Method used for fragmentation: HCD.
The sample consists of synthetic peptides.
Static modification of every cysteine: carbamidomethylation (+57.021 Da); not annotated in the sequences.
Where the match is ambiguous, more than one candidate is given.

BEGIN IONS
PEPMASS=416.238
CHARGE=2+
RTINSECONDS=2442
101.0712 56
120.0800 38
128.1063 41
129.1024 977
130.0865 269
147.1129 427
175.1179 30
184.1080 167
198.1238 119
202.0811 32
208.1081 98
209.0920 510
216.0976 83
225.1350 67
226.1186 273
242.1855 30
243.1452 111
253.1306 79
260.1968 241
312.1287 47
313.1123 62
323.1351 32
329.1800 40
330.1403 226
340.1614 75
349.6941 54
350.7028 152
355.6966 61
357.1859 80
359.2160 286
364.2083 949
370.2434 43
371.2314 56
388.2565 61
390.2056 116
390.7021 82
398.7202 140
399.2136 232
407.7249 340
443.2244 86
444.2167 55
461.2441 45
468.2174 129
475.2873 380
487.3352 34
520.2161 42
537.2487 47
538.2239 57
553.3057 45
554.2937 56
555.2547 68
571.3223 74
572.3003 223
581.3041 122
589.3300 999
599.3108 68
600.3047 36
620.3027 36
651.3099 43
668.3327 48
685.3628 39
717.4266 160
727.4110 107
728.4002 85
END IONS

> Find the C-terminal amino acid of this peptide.
K (lysine).

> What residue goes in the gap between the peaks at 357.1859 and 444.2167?
The separation is 87.0308, consistent with serine (S) at residue mass 87.0320.

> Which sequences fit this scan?
NKNSQLK (almost certain, 99%)

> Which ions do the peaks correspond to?
imm. Q at 101.0712, y1-H2O at 129.1024, y1-NH3 at 130.0865, y1 at 147.1129, internal NS at 202.0811, internal SQ at 216.0976, b2-H2O at 225.1350, b2-NH3 at 226.1186, y2-H2O at 242.1855, b2 at 243.1452, y2 at 260.1968, internal NSQ-H2O at 312.1287, internal SQL at 329.1800, internal NSQ at 330.1403, b3-NH3 at 340.1614, y6-NH3^2 at 350.7028, b3 at 357.1859, y6^2 at 359.2160, y3-H2O at 370.2434, y3-NH3 at 371.2314, y3 at 388.2565, parent-NH3^2 at 407.7249, internal NSQL at 443.2244, b4 at 444.2167, y4 at 475.2873, b5-NH3 at 555.2547, y5-H2O at 571.3223, y5-NH3 at 572.3003, y5 at 589.3300, b6-NH3 at 668.3327, b6 at 685.3628, y6 at 717.4266

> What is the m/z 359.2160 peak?
The peak at m/z 359.2160 comes from y6^2, that is, the last 6 residues (KNSQLK), charge 2+.

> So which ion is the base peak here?
You are looking at y5 at m/z 589.3300, which corresponds to the last 5 residues (NSQLK), charge 1+.